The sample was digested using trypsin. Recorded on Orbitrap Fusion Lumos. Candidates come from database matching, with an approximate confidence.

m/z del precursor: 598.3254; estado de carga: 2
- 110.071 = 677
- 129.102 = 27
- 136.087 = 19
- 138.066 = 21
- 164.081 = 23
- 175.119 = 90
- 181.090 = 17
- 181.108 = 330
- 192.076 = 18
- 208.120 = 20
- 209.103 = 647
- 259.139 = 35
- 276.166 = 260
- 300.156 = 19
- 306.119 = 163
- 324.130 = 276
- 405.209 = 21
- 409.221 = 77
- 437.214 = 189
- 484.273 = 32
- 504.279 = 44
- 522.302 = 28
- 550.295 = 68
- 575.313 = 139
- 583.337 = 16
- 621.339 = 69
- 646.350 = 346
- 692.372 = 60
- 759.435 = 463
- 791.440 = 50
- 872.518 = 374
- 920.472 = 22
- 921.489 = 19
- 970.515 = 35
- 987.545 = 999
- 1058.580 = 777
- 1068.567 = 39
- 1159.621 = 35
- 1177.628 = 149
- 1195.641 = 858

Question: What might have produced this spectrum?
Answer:
1. HADILAAVETR [99%]

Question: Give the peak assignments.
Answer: 110.071 imm(H); 175.119 y(1); 181.108 a(2); 209.103 b(2); 259.139 y(2)-17; 276.166 y(2); 300.156 int ADI; 306.119 b(3)-18; 324.130 b(3); 405.209 y(3); 409.221 a(4); 437.214 b(4); 504.279 y(4); 522.302 a(5); 550.295 b(5); 575.313 y(5); 621.339 b(6); 646.350 y(6); 692.372 b(7); 759.435 y(7); 791.440 b(8); 872.518 y(8); 970.515 y(9)-17; 987.545 y(9); 1058.580 y(10); 1195.641 p

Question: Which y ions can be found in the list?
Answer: y1, y2, y3, y4, y5, y6, y7, y8, y9 and y10.

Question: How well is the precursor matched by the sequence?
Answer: A theoretical m/z of 598.3251 puts the error at +0.5 ppm.